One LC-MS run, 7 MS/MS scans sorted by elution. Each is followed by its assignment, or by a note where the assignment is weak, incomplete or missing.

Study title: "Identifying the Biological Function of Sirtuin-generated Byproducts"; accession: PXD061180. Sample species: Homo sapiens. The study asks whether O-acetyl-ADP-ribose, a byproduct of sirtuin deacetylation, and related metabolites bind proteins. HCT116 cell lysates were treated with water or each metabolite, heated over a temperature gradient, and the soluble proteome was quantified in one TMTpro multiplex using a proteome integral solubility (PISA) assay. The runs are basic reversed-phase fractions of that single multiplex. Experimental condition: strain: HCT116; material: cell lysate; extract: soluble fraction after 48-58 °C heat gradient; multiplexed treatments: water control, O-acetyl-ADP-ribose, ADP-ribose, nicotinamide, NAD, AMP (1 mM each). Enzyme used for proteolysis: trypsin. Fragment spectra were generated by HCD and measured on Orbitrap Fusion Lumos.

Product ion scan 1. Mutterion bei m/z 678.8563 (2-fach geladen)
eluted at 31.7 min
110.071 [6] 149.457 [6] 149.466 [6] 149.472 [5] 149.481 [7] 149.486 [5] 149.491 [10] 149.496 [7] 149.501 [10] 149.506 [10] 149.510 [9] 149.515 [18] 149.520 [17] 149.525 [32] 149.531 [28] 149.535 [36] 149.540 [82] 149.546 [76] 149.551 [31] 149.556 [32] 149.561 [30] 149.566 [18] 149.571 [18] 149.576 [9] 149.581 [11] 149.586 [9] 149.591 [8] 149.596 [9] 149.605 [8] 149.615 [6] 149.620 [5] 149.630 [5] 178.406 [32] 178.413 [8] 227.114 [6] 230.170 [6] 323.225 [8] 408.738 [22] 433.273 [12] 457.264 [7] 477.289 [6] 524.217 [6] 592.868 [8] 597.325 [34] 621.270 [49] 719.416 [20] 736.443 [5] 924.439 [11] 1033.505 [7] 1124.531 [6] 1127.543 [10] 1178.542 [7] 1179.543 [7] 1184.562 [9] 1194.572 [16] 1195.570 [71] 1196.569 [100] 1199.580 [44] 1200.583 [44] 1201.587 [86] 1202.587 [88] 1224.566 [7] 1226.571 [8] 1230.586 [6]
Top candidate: no confident match

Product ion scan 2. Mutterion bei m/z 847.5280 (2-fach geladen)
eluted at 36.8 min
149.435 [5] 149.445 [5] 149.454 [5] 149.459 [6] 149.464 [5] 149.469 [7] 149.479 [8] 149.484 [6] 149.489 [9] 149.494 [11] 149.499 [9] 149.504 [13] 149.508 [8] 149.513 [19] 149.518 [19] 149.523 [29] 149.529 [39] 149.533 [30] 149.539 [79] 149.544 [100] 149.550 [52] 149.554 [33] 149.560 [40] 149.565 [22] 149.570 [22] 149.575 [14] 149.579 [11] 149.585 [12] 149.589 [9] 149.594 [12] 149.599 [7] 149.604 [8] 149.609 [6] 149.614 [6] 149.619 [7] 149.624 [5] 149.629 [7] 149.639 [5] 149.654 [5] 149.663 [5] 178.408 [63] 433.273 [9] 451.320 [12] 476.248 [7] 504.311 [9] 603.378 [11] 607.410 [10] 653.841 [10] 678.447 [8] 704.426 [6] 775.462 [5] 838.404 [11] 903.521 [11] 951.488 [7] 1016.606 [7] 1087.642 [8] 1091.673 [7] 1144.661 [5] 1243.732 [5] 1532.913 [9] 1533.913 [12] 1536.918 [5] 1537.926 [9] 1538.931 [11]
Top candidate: [+304.2071]-QAVTAQLAGVK[+304.2071] (very likely)
Error: +1.8 ppm; Bond coverage: 10 of 10; Protein's organism: Homo sapiens; Peptide ends: one end was not made by the enzyme; Order not fixed by the main ion series: none
Annotation: 451.32 = y1 | 603.38 = b3 | 903.52 = b6 | 607.41 = y3 | 504.31 = b2 | 433.27 = b1 | 1087.64 = b8 | 678.45 = y4 | 1016.61 = b7 | 1091.67 = y8 | 704.43 = b4 | 1144.66 = b9 | 1243.73 = b10 | 775.46 = b5

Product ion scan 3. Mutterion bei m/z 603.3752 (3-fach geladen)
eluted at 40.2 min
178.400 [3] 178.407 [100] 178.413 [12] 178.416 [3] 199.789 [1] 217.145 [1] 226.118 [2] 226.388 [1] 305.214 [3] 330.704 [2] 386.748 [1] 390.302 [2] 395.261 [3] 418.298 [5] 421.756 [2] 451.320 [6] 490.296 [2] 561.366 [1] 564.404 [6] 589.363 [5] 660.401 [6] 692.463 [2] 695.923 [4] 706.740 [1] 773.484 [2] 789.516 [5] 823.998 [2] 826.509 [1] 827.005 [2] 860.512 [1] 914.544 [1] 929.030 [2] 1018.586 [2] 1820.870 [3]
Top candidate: [+304.2071]-NAVALSASPQLK[+304.2071] as its M+1 isotope (very likely)
Bond coverage: 9 of 11; Protein's organism: Homo sapiens; Order not fixed by the main ion series: N1-A2, A7-S8
Annotation: 660.40 = b4 | 564.40 = y2 | 451.32 = y1 | 589.36 = b3 | 789.52 = y4 | 305.21 = cleaved tag | 395.26 = y4++ | 692.46 = y3 | 490.30 = b2 | 773.48 = b5 | 1018.59 = b8 | 386.75 = y4-NH3++ | 561.37 = a3 | 860.51 = b6

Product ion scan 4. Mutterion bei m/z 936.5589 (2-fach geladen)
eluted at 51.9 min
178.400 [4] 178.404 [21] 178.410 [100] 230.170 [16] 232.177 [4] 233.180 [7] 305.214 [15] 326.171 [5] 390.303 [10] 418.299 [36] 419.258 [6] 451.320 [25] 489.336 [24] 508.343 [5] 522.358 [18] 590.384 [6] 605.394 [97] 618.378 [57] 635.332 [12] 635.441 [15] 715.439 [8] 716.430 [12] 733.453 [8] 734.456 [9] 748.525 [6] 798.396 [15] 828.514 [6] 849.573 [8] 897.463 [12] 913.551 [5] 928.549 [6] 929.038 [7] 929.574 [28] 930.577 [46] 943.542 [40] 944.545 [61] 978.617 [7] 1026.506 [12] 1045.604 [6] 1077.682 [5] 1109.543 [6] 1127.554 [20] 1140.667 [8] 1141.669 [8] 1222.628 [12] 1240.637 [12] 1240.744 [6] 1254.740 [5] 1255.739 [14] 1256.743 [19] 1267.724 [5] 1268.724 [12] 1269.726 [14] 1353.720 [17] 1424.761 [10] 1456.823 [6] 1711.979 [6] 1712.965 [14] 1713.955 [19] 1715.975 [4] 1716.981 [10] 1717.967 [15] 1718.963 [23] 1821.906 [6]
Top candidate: [+304.2071]-LAEPLDPVQPGK[+304.2071] (near certain)
Error: +1.0 ppm; Bond coverage: 9 of 11; Protein's organism: Homo sapiens; Peptide ends: one end was not made by the enzyme; Order not fixed by the main ion series: P4-L5, P7-V8
Annotation: 605.39 = y3 | 618.38 = b3 | 943.54 = b6 | 418.30 = b1 | 929.57 = y6 | 451.32 = y1 | 489.34 = b2 | 305.21 = cleaved tag | 716.43 = y4-NH3 | 390.30 = a1 | 733.45 = y4 | 715.44 = y4-H2O | 1141.67 = y8-NH3 13C | 1140.67 = y8-NH3 | 828.51 = b5 | 590.38 = a3 | 326.17 = internal-PLD | 508.34 = y2 | 1267.72 = b9 | 1254.74 = y9

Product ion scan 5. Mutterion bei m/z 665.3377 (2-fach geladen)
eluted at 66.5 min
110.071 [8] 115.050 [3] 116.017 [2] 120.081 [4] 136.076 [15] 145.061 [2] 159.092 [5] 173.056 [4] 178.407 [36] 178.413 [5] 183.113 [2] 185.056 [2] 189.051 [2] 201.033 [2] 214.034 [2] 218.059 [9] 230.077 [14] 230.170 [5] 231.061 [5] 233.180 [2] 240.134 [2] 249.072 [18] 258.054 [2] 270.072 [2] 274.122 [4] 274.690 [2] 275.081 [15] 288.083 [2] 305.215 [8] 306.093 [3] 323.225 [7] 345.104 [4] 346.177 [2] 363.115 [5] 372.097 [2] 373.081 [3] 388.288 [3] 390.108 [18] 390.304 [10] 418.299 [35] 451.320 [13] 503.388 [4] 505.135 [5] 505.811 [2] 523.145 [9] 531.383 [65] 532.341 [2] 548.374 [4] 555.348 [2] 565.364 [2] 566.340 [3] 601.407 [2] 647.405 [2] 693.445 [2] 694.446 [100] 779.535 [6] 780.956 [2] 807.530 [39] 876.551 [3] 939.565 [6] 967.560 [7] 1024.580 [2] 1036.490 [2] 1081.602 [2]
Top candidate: [+304.2071]-LLYLC[+57.0215]GGDD (near certain)
Error: +0.1 ppm; Bond coverage: 7 of 8; Peptide ends: one end was not made by the enzyme; Order not fixed by the main ion series: none
Annotation: 694.45 = b3 | 531.38 = b2 | 807.53 = b4 | 418.30 = b1 | 249.07 = y2 | 390.11 = internal-C[+57.0215]GGD | 136.08 = immonium Y | 275.08 = internal-C[+57.0215]GG | 230.08 = internal-GGD | 390.30 = a1 | 523.15 = y5 | 218.06 = internal-C[+57.0215]G | 305.22 = cleaved tag | 967.56 = b5 | 779.54 = a4 | 939.57 = a5 | 505.14 = y5-H2O | 363.12 = y4 | 231.06 = y2-H2O | 345.10 = y4-H2O | 274.12 = internal-LC[+57.0215] | 173.06 = internal-GD | 503.39 = a2 | 306.09 = y3 | 115.05 = internal-GG | 1024.58 = b6 | 288.08 = y3-H2O | 1081.60 = b7 | 145.06 = internal-GD-CO

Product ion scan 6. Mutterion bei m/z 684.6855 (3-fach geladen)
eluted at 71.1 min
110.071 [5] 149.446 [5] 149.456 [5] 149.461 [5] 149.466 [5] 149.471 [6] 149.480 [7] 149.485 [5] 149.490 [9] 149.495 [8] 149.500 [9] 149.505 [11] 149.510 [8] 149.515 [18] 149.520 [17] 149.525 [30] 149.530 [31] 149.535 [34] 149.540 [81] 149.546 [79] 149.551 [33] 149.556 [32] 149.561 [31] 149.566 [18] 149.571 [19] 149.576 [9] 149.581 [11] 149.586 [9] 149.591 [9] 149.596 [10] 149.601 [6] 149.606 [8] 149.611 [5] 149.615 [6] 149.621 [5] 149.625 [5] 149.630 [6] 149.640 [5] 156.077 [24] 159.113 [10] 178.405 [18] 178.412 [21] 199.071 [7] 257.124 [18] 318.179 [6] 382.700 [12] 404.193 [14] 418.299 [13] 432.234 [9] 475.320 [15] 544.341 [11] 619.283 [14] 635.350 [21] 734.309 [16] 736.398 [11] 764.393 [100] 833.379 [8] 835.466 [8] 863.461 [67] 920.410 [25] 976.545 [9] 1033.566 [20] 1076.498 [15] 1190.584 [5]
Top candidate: [+304.2071]-LGC[+57.0215]EVLGVSVDSQFTH (near certain)
Error: +1.4 ppm; Bond coverage: 14 of 15; Protein's organism: Homo sapiens; Peptide ends: one end was not made by the enzyme; Order not fixed by the main ion series: S12-Q13
Annotation: 764.39 = b4 | 863.46 = b5 | 920.41 = y8 | 156.08 = y1 | 635.35 = b3 | 1033.57 = b7 | 257.12 = y2 | 734.31 = y6 | 475.32 = b2 | 1076.50 = y10 | 404.19 = y3 | 619.28 = y5 | 418.30 = b1 | 736.40 = a4 | 976.55 = b6 | 833.38 = y7 | 835.47 = a5 | 110.07 = immonium H

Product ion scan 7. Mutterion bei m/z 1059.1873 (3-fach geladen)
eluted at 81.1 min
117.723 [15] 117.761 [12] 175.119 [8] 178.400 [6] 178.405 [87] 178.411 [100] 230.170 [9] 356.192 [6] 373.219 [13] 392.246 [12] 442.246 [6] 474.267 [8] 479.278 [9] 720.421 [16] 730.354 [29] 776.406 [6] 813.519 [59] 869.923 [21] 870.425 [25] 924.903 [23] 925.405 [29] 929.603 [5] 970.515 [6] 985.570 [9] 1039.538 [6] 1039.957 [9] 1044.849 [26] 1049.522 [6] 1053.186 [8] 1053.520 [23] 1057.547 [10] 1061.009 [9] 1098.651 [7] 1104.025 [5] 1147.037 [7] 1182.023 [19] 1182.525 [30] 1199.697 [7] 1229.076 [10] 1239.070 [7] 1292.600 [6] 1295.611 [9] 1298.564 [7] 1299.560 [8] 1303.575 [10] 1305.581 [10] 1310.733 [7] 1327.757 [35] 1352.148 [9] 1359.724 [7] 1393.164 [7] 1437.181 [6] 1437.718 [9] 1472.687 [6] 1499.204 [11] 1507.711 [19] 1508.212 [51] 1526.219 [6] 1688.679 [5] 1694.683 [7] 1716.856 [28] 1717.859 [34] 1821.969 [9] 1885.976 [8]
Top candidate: [+304.2071]-SSLQYSSPAPDGC[+57.0215]GDQTLGDLLLTPTR with a sodium ion in place of a proton (+21.982 Da); the site is not settled (very likely)
Protein's organism: Homo sapiens
Annotation: 813.52 = y7 | 1327.76 = y12 | 1717.86 = y16 13C | 1716.86 = y16 | 1053.52 = prec-NH3+++ | 720.42 = b4 | 373.22 = y3 | 392.25 = b1 | 1057.55 = b7 | 479.28 = b2 | 985.57 = y9 | 474.27 = y4 | 175.12 = y1 | 1053.19 = prec-H2O+++ | 1310.73 = y12-NH3 | 1147.04 = y22++ | 1098.65 = y10 | 1199.70 = y11 | 356.19 = y3-NH3 | 1292.60 = y24++ | 1039.54 = b7-H2O | 970.52 = b6